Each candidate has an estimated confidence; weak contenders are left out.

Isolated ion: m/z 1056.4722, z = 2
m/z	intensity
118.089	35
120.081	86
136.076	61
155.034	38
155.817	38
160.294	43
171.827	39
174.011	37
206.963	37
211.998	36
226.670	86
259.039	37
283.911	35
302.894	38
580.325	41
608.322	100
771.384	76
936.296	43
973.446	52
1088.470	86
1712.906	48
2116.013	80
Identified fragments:
* 608.32 = b3 +[+304.2071]-SSE
* 771.38 = b4 +Y
* 973.45 = b6 +SD
* 1088.47 = b7 +D
* 580.33 = a3
* 120.08 = Imm-F
* 136.08 = Imm-Y
Likeliest peptide: [+304.2071]-SSEYSDDFDSDEIVSL
How sure: likely

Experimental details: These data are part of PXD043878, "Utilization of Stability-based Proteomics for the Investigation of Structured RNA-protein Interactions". Material from Homo sapiens was analysed. The sample: strain: LNCaP; material: nuclear lysate. Enzymatic digestion was performed using trypsin. For these measurements the instrument was Orbitrap Exploris 480 and fragmentation was done by HCD.